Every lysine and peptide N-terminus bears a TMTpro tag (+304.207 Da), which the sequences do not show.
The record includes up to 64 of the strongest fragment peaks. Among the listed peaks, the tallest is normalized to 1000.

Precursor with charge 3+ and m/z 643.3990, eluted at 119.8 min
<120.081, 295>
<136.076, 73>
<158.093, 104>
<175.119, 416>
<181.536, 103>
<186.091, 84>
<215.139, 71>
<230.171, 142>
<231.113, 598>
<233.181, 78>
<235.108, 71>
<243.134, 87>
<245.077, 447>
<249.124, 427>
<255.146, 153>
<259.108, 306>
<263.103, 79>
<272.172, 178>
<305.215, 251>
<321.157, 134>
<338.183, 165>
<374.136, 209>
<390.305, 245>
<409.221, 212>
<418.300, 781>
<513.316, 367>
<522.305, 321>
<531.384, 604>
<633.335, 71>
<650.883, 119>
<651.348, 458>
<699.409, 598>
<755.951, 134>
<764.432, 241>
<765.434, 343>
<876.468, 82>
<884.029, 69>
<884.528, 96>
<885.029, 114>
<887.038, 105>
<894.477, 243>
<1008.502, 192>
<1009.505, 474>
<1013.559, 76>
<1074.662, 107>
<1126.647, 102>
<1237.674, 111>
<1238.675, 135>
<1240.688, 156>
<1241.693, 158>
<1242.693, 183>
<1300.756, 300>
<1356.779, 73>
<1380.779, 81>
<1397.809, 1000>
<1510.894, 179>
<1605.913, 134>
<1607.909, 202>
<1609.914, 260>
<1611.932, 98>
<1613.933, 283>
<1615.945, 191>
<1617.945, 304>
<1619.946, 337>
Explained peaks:
158.093  y1-NH3
175.119  y1
255.146  y2-NH3
272.172  y2
305.215  intact tag
390.305  a1
418.300  b1
513.316  y5
531.384  b2
650.883  y9++
699.409  y10++
755.951  y11++
1074.662  y7
1300.756  y9
1380.779  y10-NH3
1397.809  y10
1510.894  y11
Best candidate: ILPPEKEGALPR (almost certain, 99%)
Modified residues: only the fixed ones; Chemical formula: C76[13C]14H152N18[15N]4O23; Monoisotopic mass: 1927.1752 Da; Error: -0.0 ppm; Matched intensity: 38%; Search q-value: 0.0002; Stretches of unproven order: P4-E5, K6-E7, G8-L10

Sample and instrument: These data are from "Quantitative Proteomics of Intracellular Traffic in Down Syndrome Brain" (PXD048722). The sample comes from Mus musculus. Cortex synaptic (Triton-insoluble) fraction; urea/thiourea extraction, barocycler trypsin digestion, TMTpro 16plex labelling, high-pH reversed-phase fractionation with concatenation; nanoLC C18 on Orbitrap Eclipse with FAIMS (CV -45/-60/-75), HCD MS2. Sample conditions: strain: Ts65Dn x B6C3F1 offspring; material: cerebral cortex synaptic fraction; extract: Triton-insoluble synaptic fraction. Proteolysis was carried out with trypsin.